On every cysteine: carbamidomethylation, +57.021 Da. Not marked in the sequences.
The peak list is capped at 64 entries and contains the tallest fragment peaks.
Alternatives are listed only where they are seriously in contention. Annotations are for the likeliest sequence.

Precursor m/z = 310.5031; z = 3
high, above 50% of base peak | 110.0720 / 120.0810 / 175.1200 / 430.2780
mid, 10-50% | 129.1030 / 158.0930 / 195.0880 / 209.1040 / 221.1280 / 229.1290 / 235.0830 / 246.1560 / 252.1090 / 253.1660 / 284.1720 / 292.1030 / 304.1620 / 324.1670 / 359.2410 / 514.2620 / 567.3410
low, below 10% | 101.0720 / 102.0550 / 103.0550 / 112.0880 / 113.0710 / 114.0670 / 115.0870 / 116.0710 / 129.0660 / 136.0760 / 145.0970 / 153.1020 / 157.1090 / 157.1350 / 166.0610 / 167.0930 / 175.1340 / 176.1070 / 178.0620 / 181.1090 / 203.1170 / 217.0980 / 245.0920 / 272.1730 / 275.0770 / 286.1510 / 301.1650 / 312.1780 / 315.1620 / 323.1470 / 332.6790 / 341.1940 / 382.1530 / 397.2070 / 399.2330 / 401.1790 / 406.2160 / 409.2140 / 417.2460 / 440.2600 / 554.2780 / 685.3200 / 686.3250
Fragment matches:
m/z 175.1200: y1 +R
m/z 246.1560: y2 +A
m/z 359.2410: y3 +I
m/z 430.2780: y4 +A
m/z 567.3410: y5 +H
m/z 284.1720: y5^2+
m/z 341.1940: y6^2+ +N
m/z 157.1090: y1-H2O
m/z 158.0930: y1-NH3
m/z 229.1290: y2-NH3
m/z 332.6790: y6-NH3^2+
m/z 406.2160: y7-NH3^2+
m/z 221.1280: a2
m/z 181.1090: internal HA-CO
m/z 209.1040: internal HA
m/z 252.1090: internal NH
m/z 323.1470: internal NHA
m/z 110.0720: imm(H)
m/z 112.0880: imm(R-NH3)
m/z 120.0810: imm(F)
Candidate: TFNHAIAR (99%)
Cleavages seen: 6 of 7 | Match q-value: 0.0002 | Species: Neurospora crassa | Precursor neutral mass: 928.487 Da | Residues the ladder does not order: T1-F2

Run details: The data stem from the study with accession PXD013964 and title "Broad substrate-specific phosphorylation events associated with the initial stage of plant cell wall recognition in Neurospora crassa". The analysed material came from Neurospora crassa. Sample conditions: strain: FGSC 2489; genotype: wild type; medium: Vogel's salts, pre-grown on 2% sucrose; treatment: cellobiose; dose: 0.5%; time: 2 minute. enzyme=trypsin. The experiment used Q Exactive as its mass spectrometer.